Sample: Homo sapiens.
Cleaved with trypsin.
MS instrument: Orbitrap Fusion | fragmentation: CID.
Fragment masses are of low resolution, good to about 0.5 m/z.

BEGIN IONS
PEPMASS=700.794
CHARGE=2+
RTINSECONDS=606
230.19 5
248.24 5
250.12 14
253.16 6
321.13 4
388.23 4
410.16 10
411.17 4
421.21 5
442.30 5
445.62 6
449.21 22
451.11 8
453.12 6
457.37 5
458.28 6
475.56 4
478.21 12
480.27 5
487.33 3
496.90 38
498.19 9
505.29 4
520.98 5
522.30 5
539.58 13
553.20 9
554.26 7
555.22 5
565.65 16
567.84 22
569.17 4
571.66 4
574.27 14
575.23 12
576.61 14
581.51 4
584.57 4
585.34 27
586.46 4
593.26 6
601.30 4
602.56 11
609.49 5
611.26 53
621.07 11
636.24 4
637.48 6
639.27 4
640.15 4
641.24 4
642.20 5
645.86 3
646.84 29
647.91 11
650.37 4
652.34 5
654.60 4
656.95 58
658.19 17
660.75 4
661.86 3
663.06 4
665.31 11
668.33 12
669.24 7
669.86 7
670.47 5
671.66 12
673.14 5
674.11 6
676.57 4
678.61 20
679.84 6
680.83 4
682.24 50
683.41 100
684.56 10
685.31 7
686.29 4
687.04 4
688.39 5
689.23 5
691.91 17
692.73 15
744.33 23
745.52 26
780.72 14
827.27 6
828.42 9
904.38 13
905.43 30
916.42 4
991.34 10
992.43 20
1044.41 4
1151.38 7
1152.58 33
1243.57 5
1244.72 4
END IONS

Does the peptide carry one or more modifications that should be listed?
Yes, this peptide has a TMT 6/10/11-plex tag on the N-terminus, acetylation on K5, carbamidomethylation on C6, carbamidomethylation on C8 and carbamidomethylation on C9.

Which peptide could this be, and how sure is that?
#1 [TMT6plex]-GASEK[Acetyl]C[Carbamidomethyl]SC[Carbamidomethyl]C[Carbamidomethyl]A (98%)

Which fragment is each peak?
250.12 = y2 | 410.16 = y3 | 496.90 = y4 | 656.95 = y5 | 827.27 = y6 | 574.27 = b4 | 744.33 = b5 | 904.38 = b6 | 991.34 = b7 | 1151.38 = b8 | 691.91 = parent-H2O++